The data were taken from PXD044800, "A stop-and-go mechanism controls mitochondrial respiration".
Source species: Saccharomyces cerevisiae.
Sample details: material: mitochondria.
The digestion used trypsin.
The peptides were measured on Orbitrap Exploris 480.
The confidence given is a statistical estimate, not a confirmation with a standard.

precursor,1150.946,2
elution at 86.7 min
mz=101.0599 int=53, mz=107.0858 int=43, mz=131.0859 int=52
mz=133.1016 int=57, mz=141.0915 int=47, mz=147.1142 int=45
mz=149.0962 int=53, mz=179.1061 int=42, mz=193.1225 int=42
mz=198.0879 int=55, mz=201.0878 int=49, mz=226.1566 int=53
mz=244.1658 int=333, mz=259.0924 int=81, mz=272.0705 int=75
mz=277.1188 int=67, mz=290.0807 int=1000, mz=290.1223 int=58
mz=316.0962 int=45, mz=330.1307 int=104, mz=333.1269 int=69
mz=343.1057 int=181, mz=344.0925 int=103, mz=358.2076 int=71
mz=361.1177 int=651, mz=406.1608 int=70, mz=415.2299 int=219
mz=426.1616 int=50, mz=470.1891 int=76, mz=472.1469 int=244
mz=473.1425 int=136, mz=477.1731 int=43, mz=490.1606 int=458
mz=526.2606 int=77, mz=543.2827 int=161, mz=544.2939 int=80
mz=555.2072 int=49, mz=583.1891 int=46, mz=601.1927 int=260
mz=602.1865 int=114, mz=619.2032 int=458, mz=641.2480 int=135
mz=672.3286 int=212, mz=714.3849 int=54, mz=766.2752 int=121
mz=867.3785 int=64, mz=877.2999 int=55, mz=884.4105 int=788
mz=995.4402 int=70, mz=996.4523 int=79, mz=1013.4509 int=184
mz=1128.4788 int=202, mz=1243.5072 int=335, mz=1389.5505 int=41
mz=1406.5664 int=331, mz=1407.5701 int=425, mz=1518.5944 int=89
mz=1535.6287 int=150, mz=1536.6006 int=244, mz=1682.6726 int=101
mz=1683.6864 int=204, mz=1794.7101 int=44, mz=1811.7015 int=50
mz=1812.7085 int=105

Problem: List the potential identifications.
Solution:
1. [Formyl]-NM[Oxidation]AEEFEYDDEPDEQGNPK | 0.85

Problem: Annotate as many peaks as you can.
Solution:
- y1, 147.1142
- y2, 244.1658
- y3, 358.2076
- y4, 415.2299
- y5, 543.2827
- y6, 672.3286
- y8, 884.4105
- y9, 1013.4509
- y10, 1128.4788
- y11, 1243.5072
- y12, 1406.5664
- y13, 1535.6287
- y14, 1682.6726
- y15, 1811.7015
- b2, 290.0807
- b3, 361.1177
- b4, 490.1606
- b5, 619.2032
- b6, 766.2752
- y2-H2O, 226.1566
- y5-NH3, 526.2606
- y8-NH3, 867.3785
- y9-H2O, 995.4402
- y12-NH3, 1389.5505
- y13-NH3, 1518.5944
- y15-NH3, 1794.7101
- b2-H2O, 272.0705
- b3-H2O, 343.1057
- b3-NH3, 344.0925
- b4-CH4SO, 426.1616
- b4-H2O, 472.1469
- b5-CH4SO, 555.2072
- b5-H2O, 601.1927
- b7-H2O, 877.2999
- a3, 333.1269
- internal-AE, 201.0878
- internal-EE, 259.0924
- internal-EF, 277.1188
- internal-AEE, 330.1307
- internal-EEF, 406.1608
- internal-PDEQ, 470.1891
- internal-PDEQGN, 641.2480
- y9-H2O M+1, 996.4523
- y12 M+1, 1407.5701
- y14 M+1, 1683.6864
- y15 M+1, 1812.7085

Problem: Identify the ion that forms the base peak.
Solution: The identity of the m/z 290.0807 peak is b2: the first 2 residues (NM), charge 1+.

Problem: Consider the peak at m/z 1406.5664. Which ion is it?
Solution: Peak at m/z 1406.5664, assigned y12: the last 12 residues (YDDEPDEQGNPK), charge 1+.